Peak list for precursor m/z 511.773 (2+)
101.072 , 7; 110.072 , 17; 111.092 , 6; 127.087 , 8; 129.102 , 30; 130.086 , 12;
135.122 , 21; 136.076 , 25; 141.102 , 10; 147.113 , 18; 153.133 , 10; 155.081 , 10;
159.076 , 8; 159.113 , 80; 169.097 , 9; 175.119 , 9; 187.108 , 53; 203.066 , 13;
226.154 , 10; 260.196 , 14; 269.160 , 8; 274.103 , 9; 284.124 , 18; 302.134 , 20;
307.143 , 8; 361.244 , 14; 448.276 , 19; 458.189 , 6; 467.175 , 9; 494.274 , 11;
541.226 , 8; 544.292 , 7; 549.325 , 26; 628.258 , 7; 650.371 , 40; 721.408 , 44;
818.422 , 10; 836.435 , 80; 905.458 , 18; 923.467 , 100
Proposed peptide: VSDATTSTLK
Confidence: 0.99
Chemical formula: C42H75N11O18; Intensity explained: 75%; Backbone bonds with an ion: 9 of 9; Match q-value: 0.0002; Protein match: Collagen alpha-1(XII) chain (Col12a1, Q60847); Location: 822-831; Organism: Mus musculus; Order taken from the database: none
Fragment matches: 147.113 y(1); 260.196 y(2); 361.244 y(3); 448.276 y(4); 549.325 y(5); 650.371 y(6); 721.408 y(7); 836.435 y(8); 923.467 y(9); 187.108 b(2); 302.134 b(3); 129.102 y(1)-H2O; 130.086 y(1)-NH3; 818.422 y(8)-H2O; 905.458 y(9)-H2O; 169.097 b(2)-H2O; 284.124 b(3)-H2O; 159.113 a(2); 203.066 SD internal; 274.103 SDA internal

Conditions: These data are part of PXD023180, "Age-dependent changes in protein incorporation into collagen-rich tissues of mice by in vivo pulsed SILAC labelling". Sample source (organism): Mus musculus. The digest was prepared with trypsin. Fragmentation: HCD.